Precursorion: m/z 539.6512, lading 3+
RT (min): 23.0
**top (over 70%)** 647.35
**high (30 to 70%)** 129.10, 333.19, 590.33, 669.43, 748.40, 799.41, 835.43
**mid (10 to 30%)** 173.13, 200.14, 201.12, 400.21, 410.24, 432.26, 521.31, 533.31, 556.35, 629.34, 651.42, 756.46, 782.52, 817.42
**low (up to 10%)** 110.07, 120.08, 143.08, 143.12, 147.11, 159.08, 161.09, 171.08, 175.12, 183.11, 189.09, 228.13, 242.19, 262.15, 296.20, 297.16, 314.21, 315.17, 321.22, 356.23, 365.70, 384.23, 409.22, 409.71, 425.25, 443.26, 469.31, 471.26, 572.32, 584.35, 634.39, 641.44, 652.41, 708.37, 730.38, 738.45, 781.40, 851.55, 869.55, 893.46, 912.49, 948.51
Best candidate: LKNISILSTGGTVASR
Match confidence: 99%
Calculated mass: 1615.9257 Da; Cleavages seen: 14 of 15; Neutral mass: 1615.932 Da
What each peak is: 159.08 [int. TG] | 161.09 [int. ST-CO] | 171.08 [int. ST-H2O] | 173.13 [int. IS-CO] | 175.12 [y1] | 183.11 [int. IS-H2O] | 189.09 [int. ST] | 200.14 [int. NI-CO] | 201.12 [int. IS] | 228.13 [int. NI] | 242.19 [b2] | 262.15 [y2] | 296.20 [int. ISI-H2O] | 314.21 [int. ISI] | 315.17 [y7-H2O++] | 333.19 [y3] | 356.23 [b3] | 365.70 [y8-H2O++] | 409.22 [y9-H2O++] | 432.26 [y4] | 443.26 [int. KNIS] | 469.31 [b4] | 533.31 [y5] | 556.35 [b5] | 572.32 [y6-H2O] | 584.35 [b12-H2O++] | 590.33 [y6] | 629.34 [y7-H2O] | 641.44 [a6] | 647.35 [y7] | 651.42 [b6-H2O] | 669.43 [b6] | 730.38 [y8-H2O] | 748.40 [y8] | 817.42 [y9-H2O] | 835.43 [y9] | 869.55 [b8] | 948.51 [y10]

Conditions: The study's record names Nitratidesulfovibrio vulgaris str. Hildenborough and Methanococcus maripaludis S2. Conditions of this sample: treatment: monoculture; material: whole cells; medium: CCMA medium, anaerobic, 37 °C; time: stationary phase. Enzymatic digestion was performed using trypsin. The spectra come from Orbitrap Exploris 480, and fragmentation was by HCD.